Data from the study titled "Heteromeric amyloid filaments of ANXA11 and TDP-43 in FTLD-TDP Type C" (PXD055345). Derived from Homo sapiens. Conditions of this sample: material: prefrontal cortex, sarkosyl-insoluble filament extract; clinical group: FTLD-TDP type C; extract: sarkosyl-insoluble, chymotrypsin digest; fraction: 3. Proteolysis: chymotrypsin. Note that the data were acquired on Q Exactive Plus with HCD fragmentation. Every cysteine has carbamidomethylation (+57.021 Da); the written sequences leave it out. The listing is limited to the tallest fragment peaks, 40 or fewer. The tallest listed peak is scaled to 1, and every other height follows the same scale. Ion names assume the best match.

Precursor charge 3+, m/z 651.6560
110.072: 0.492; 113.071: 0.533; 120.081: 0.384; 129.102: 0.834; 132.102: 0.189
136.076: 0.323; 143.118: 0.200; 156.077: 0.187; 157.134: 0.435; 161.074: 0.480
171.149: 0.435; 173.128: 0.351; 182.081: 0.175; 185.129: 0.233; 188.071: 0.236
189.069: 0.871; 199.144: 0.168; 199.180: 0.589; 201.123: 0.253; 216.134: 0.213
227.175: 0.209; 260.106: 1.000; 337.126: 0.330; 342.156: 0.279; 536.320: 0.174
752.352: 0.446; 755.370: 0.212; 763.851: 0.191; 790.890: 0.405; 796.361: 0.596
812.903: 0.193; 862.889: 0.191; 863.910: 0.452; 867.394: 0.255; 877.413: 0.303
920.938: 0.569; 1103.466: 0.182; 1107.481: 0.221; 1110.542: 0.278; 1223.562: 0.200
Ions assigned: 342.156 = y2 | 796.361 = y6 | 867.394 = y7 | 1223.562 = y10 | 755.370 = y13^2 | 790.890 = y14^2 | 189.069 = b2 | 260.106 = b3 | 1107.481 = y9-NH3 | 161.074 = a2 | 110.072 = H immonium
Leading candidate: GMAIAASKVQEAPIDEHW - 0.90
Mods: none
Error: -0.0 ppm
Matched intensity: 35%
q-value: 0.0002
Taxon: Homo sapiens
Measured neutral mass: 1951.946 Da
Order taken from the database: G1-M2, A6-K8, V9-E11, P13-E16, H17-W18